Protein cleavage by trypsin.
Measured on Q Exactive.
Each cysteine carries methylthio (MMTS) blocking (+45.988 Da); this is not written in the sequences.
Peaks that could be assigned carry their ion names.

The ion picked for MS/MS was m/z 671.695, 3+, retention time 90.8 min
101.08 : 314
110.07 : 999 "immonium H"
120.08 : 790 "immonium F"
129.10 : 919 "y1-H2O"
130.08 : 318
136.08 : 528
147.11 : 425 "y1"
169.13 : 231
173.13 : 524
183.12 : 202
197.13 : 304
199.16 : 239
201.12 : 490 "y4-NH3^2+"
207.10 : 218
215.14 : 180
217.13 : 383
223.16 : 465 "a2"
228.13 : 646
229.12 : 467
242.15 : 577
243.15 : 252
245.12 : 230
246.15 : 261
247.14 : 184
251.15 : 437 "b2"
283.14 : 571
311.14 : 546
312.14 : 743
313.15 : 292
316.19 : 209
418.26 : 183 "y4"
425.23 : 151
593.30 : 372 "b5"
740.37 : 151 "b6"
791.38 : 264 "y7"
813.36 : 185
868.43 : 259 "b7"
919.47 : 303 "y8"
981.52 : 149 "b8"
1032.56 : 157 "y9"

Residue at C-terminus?
Lysine, K.

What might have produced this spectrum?
HLNLDFQLIKDEETGLK
Match probability: 99%
Other possibilities: none in contention

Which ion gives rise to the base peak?
For m/z 110.07, the assignment is immonium H: the immonium ion of histidine.

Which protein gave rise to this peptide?
Large ribosomal subunit protein uL6 alpha-beta domain-containing protein (KY290_030276, A0ABQ7UPS8), residues 40 to 56 (shared; other genes: 1).

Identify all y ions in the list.
y1, y4, y7, y8 and y9.